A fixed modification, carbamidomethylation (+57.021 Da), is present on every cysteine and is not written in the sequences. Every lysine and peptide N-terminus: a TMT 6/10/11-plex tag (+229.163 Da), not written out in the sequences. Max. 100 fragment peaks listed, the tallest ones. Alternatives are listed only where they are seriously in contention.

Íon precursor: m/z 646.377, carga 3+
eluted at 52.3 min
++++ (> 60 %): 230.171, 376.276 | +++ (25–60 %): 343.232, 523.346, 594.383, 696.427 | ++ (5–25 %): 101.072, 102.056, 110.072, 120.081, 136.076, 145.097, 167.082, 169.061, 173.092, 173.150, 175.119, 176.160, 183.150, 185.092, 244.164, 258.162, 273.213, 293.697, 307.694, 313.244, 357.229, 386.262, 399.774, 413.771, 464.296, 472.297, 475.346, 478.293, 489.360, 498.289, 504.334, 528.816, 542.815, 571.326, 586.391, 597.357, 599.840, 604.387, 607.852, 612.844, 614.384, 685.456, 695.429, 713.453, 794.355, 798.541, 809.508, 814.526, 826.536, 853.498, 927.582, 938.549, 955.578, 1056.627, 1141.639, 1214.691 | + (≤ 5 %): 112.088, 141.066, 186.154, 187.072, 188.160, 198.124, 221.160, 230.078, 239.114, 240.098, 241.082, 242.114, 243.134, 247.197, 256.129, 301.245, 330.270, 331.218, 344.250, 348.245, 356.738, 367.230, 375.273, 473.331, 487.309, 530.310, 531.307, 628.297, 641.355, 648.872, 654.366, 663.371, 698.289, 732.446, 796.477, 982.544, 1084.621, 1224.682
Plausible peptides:
* REVVLEEGTTAFK 0.99
PTMs: only the fixed ones | Formula: C81[13C]8H147N19[15N]2O26 | Share of listed intensity explained: 63% | Protein: Platelet glycoprotein 4 (Cd36, Q08857) | Measured neutral mass: 1936.109 Da | Order taken from the database: R1-E2
Peak annotations: 230.17 cleaved tag, 376.28 y1, 523.35 y2, 594.38 y3, 696.43 b4-NH3, 695.43 y4, 478.29 b6++, 542.82 b7++, 597.36 b3-NH3, 102.06 imm E, 571.33 b8++, 713.45 b4, 120.08 imm F, 413.77 b5++, 955.58 b6, 586.39 a3, 357.23 b4++, 498.29 b2-NH3, 685.46 a4, 853.50 y6, 809.51 b5-NH3, 826.54 b5, 612.84 y9++, 307.69 b3++, 927.58 a6, 145.10 TA-CO internal, 258.16 b2++, 614.38 b3, 938.55 b6-NH3, 1141.64 b8, 798.54 a5, 169.06 EG-H2O internal, 1056.63 a7, 173.09 TA internal, 796.48 y5, 663.37 b10-H2O++, 1084.62 b7, 187.07 EG internal, 112.09 imm R-NH3, 982.54 y7, 243.13 LE internal

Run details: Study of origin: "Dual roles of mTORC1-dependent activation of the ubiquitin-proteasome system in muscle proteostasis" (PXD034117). Sample species: Mus musculus. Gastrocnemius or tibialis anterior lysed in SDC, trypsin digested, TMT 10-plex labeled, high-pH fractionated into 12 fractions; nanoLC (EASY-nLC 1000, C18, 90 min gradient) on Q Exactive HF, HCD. Sample details: material: skeletal muscle. Digested with trypsin. The measurements were made on Q Exactive HF.